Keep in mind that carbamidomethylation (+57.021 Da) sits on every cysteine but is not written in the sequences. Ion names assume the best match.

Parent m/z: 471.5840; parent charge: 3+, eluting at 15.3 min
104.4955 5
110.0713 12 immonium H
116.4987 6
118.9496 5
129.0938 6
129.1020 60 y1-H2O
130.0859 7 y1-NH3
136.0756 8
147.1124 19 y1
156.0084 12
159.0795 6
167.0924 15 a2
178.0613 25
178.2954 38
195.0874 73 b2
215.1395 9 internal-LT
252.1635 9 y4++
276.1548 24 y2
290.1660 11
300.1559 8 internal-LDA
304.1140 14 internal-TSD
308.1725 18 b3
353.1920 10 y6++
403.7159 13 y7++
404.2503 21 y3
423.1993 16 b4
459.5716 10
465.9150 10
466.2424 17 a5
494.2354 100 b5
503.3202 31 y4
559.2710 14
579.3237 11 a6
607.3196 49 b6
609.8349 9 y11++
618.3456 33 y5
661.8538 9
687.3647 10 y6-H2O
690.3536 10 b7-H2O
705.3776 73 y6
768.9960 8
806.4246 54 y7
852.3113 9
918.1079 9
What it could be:
* GHLDALTSDVKEK (0.99)
Precursor error: -0.4 ppm | Explained intensity: 79% | Cleavages seen: 11 of 12 | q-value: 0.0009 | Order not fixed by the main ion series: G1-H2

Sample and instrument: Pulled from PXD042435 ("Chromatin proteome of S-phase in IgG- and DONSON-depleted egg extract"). The specimen is from Xenopus laevis. Replicating chromatin from Xenopus laevis egg extract was isolated in mid S-phase to test the role of DONSON in DNA replication. Extract was immunodepleted with control IgG or DONSON antibodies, and the chromatin proteome was analysed by mass spectrometry after gel fractionation. Sample conditions: material: egg extract replicating chromatin; fraction: band 06. The proteins underwent trypsin digestion. Instrument used: Orbitrap Fusion Lumos.